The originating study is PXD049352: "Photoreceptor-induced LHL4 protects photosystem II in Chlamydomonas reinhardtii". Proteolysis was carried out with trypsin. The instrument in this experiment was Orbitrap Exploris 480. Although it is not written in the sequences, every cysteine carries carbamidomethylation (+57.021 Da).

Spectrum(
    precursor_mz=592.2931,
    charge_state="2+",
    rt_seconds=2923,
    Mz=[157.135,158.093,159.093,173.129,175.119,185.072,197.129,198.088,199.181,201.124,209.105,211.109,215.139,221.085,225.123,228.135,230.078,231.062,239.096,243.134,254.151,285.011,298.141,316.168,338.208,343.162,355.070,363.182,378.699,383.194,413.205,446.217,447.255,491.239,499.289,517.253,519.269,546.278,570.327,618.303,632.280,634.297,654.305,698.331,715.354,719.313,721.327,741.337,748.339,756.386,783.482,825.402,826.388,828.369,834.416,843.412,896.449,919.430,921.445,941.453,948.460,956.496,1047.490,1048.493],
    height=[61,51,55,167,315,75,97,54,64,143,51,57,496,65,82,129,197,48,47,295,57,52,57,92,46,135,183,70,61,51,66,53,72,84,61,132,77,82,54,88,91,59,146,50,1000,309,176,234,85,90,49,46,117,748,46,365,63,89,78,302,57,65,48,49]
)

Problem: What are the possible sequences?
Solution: ELISSYQGMR
Estimated probability: 0.99

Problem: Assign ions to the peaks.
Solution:
175.119,y1
363.182,y3
491.239,y4
654.305,y5
741.337,y6
828.369,y7
941.453,y8
243.134,b2
158.093,y1-NH3
225.123,b2-H2O
338.208,b3-H2O
215.139,a2
Apparently also in the isolation window: NDIQPWQER [z=2] - b2 230.078, b3 343.162, y4 618.303, y5 715.354, y6 843.412, y7 956.496